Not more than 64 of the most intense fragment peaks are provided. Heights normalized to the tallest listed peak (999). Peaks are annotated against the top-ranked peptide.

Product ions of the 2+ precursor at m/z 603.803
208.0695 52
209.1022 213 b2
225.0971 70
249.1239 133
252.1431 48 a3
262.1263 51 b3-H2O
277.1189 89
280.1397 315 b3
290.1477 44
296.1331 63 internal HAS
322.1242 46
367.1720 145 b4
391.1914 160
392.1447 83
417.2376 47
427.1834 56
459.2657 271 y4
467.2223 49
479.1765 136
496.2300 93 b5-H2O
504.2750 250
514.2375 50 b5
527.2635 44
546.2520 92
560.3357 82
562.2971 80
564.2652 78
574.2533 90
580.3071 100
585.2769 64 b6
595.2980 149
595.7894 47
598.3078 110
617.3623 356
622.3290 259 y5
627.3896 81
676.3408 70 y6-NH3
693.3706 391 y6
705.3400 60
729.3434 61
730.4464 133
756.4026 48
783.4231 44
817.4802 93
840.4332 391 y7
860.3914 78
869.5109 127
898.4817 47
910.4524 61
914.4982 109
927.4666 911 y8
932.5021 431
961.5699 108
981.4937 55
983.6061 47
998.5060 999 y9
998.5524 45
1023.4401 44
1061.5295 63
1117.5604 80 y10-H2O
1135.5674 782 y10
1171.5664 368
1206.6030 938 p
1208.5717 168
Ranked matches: {"AHASFAYGLNR": "99%"}
Calculated mass: 1205.5942 Da; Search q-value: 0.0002; Organism: Caulobacter vibrioides; Residues the ladder does not order: G8-R11

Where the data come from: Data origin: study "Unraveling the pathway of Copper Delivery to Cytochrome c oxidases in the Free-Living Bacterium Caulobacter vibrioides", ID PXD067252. The sample originates from Caulobacter vibrioides NA1000. Experimental condition: strain: NA1000; material: whole cells. Proteins were proteolysed with trypsin. The mass spectrometer was timsTOF Pro.